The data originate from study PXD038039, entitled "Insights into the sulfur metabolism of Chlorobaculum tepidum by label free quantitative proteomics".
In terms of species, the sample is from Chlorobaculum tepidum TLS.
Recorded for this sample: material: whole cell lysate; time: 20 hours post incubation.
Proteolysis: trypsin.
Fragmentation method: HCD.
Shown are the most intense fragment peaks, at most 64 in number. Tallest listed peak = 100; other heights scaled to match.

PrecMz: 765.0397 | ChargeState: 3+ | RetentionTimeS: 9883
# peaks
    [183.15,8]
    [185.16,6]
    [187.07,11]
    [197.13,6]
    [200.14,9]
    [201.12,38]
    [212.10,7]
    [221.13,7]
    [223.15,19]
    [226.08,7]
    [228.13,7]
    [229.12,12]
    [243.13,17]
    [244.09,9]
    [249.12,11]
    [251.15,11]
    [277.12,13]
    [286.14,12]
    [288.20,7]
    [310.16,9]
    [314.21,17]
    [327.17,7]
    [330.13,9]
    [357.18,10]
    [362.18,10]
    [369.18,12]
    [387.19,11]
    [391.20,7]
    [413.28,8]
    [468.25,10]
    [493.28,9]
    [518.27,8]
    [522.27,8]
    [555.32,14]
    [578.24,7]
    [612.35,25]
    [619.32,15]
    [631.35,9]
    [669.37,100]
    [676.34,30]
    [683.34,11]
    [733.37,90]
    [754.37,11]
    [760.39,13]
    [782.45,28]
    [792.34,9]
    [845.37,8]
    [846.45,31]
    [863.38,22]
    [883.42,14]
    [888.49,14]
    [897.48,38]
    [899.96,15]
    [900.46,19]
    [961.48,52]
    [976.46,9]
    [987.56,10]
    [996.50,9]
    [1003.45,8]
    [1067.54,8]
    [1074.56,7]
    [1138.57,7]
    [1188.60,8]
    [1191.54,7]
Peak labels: 288.20: y2+, 522.27: y4+, 619.32: y5+, 310.16: y5++, 676.34: y6+, 733.37: y7+, 846.45: y8+, 961.48: y9+, 1074.56: y10+, 1188.60: y11+, 187.07: b2+, 286.14: b3+, 387.19: b4+, 792.34: b7+, 863.38: b8+, 976.46: b9+, 555.32: y5-CH4SO+, 612.35: y6-CH4SO+, 669.37: y7-CH4SO+, 782.45: y8-CH4SO+, 897.48: y9-CH4SO+, 369.18: b4-H2O+, 845.37: b8-H2O+, 212.10: internal GGP, 228.13: internal IGG, 330.13: internal EEA, 357.18: internal IEN
Top hit: ADVTFEEAIENIDIGGPSM[Oxidation]LR
Reliability: 99%
Mods: oxidation on M19
Monoisotopic mass: 2292.0944 Da
Intensity explained: 59%
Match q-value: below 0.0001